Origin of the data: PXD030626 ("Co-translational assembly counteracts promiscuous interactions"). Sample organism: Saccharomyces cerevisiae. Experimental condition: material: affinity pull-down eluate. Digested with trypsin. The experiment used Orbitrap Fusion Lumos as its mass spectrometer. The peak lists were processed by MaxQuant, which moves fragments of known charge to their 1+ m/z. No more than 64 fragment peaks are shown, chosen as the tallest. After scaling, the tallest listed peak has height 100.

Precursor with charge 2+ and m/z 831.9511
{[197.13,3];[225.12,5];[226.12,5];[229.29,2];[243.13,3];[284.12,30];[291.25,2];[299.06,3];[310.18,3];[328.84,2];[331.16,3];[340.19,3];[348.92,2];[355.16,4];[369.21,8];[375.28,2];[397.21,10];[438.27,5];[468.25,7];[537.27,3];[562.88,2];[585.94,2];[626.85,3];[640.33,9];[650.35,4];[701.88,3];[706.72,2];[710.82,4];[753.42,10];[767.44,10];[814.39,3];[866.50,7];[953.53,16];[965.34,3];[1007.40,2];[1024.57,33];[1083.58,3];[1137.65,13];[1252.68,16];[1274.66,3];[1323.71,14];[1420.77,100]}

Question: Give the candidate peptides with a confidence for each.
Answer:
* [Acetyl]-SIPADIASLISDKYK (very strong, 99%)

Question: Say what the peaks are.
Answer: 310.18 is y2, 438.27 is y3, 640.33 is y5, 753.42 is y6, 866.50 is y7, 953.53 is y8, 1024.57 is y9, 1137.65 is y10, 1252.68 is y11, 626.85 is y11++, 1323.71 is y12, 1420.77 is y13, 243.13 is b2, 340.19 is b3, 701.88 is y13-H2O++, 225.12 is b2-H2O, 284.12 is int. PAD, 331.16 is int. SDK, 397.21 is int. IPAD, 468.25 is int. PADIA

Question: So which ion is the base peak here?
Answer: m/z: 1420.77 | Ion: y13 | Description: the last 13 residues (PADIASLISDKYK), charge 1+

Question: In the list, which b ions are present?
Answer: b2 and b3.

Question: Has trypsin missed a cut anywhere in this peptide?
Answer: 1 altogether: after K13.